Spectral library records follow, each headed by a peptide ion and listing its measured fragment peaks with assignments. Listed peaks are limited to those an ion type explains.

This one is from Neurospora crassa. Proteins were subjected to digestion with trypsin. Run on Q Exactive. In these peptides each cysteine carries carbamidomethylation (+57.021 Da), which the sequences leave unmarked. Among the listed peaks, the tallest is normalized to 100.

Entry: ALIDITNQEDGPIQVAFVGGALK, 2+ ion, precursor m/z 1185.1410
101.07 = 4 imm. Q
120.08 = 12 imm. F
129.10 = 21 y1-H2O+
130.09 = 6 y1-NH3+
147.11 = 21 y1+
157.13 = 49 a2+
183.15 = 10 int PI-CO
185.13 = 78 b2+
186.09 = 11 int GGA
197.13 = 5 int IT-H2O
198.09 = 4 int TN-H2O
199.18 = 6 int LI-CO
201.12 = 18 int ID-CO
211.14 = 6 int PI
215.14 = 7 int IT
216.10 = 9 int TN
227.18 = 6 int LI
228.13 = 4 int QV
229.12 = 24 int ID
242.15 = 4 int IQ
243.11 = 11 int NQ
258.11 = 4 int QE
260.20 = 20 y2+
268.17 = 4 int GPI
285.15 = 5 int VGGA
298.21 = 22 b3+
299.17 = 16 int QVA
312.16 = 7 int DIT-H2O
314.21 = 4 y3-NH3+
329.18 = 5 int ITN
330.17 = 12 int DIT
331.23 = 9 y3+
339.20 = 10 int PIQ
342.20 = 29 int LID
344.16 = 10 int TNQ
383.19 = 13 int DGPI
385.24 = 4 a4+
388.26 = 17 y4+
395.23 = 4 b4-H2O+
396.23 = 5 int GPIQ
413.24 = 89 b4+
438.27 = 4 int PIQV
445.28 = 100 y5+
498.33 = 14 a5+
509.31 = 4 int PIQVA
526.33 = 11 b5+
544.35 = 42 y6+
609.36 = 5 b6-H2O+
627.37 = 6 b6+
691.42 = 41 y7+
762.45 = 52 y8+
852.45 = 5 b8-NH3+
861.52 = 29 y9+
869.47 = 5 b8+
972.56 = 11 y10-NH3+
989.58 = 16 y10+
1199.72 = 11 y12+
1256.74 = 27 y13+
1371.76 = 12 y14+
1500.82 = 8 y15+
Probability: 0.99